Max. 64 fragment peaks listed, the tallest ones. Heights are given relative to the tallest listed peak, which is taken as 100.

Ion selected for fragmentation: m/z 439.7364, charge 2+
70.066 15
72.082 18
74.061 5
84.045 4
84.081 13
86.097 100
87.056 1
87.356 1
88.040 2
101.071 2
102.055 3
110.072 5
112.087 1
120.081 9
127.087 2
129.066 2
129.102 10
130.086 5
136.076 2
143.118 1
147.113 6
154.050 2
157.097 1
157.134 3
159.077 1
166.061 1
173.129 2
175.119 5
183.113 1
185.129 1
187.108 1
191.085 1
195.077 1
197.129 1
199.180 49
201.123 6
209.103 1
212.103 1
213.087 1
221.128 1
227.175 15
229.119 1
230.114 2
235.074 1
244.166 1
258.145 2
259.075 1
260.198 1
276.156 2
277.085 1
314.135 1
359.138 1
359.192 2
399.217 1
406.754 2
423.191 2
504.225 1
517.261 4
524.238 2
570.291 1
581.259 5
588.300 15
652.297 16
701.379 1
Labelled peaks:
ion	m/z
immonium T	74.06
immonium E-H2O	84.05
immonium K-NH3	84.08
immonium L/I	86.10
internal AG-CO	101.07
immonium E	102.06
internal AG	129.07
y1-H2O	129.10
y1-NH3	130.09
y1	147.11
internal LA-CO	157.13
internal GT	159.08
internal LA	185.13
a2	199.18
internal AGT-H2O	212.10
b2	227.18
internal AGT	230.11
y2-H2O	258.15
internal M(ox)E-H2O	259.08
y2	276.16
internal M(ox)E	277.09
y3-CH4SO	359.19
y3	423.19
y5-CH4SO	517.26
y4	524.24
y5	581.26
y6-CH4SO	588.30
y6	652.30
y7-CH4SO	701.38
Candidate peptides:
1. LLAGTM(ox)EK, probability 0.99
Mods: oxidation on M6
Precursor error: +0.4 ppm
Share of listed intensity explained: 74%
Backbone bonds with an ion: 6 of 7
From protein: Regucalcin (RGN, A0A671YSJ5)
Protein positions: 115-122
Species: Sparus aurata
Measured neutral mass: 877.458 Da
Stretches of unproven order: none

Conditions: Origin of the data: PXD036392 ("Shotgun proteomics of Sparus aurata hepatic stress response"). The biological material was derived from Sparus aurata. Digestion enzyme: trypsin. Which instrument? Q Exactive.